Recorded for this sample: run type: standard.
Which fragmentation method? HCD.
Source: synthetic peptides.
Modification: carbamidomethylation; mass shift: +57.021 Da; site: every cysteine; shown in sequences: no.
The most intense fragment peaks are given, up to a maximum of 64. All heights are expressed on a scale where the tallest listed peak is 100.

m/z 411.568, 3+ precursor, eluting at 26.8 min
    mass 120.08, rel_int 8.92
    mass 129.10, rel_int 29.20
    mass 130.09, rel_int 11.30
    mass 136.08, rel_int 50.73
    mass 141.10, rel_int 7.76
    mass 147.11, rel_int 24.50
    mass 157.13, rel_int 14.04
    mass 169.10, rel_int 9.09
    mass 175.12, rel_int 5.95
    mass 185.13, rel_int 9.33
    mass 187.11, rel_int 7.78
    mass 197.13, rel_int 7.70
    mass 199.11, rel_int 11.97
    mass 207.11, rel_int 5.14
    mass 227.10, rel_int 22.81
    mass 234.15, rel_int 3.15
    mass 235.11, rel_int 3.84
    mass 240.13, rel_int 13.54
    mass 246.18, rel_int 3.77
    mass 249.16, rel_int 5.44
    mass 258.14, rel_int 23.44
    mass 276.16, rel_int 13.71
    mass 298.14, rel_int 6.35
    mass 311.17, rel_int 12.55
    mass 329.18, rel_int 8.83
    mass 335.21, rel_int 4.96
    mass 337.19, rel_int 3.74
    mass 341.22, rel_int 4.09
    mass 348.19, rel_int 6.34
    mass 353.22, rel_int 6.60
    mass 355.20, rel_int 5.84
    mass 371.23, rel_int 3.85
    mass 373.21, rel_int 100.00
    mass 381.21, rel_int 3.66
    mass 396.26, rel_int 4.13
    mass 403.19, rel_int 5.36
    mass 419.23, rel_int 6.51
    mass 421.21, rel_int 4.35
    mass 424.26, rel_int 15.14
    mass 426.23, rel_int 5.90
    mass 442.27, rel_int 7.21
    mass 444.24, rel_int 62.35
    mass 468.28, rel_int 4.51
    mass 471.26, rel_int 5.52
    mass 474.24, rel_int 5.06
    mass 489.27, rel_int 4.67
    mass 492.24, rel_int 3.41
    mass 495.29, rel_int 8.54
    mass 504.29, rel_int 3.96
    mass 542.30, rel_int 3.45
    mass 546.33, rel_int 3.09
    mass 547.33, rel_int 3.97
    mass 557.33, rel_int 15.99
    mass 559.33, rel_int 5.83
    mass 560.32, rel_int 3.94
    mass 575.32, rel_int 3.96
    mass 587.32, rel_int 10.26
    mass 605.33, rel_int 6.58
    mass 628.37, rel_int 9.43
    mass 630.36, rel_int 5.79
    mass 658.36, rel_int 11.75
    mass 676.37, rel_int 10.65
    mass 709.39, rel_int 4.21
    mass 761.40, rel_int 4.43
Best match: EKLAYAIAPEK (0.99)
PTMs: none
Chemical formula: C57H93N13O17
Bonds covered: 9 of 10
Order not fixed by the main ion series: E1-K2
Fragment assignments: y1-H2O 129.10 | y1-NH3 130.09 | imm. Y 136.08 | internal AP-CO 141.10 | y1 147.11 | internal LA-CO 157.13 | internal AP 169.10 | internal LA 185.13 | y3++ 187.11 | internal PE-CO 199.11 | internal AY-CO 207.11 | internal PE 227.10 | internal AY 235.11 | b2-H2O 240.13 | b2 258.14 | y2 276.16 | internal APE 298.14 | internal LAY 348.19 | b3-H2O 353.22 | y3-H2O 355.20 | b3 371.23 | y3 373.21 | internal LAYA 419.23 | b4-H2O 424.26 | y4-H2O 426.23 | b4 442.27 | y4 444.24 | y5 557.33 | b5-H2O 587.32 | b5 605.33 | y6 628.37 | b6-H2O 658.36 | b6 676.37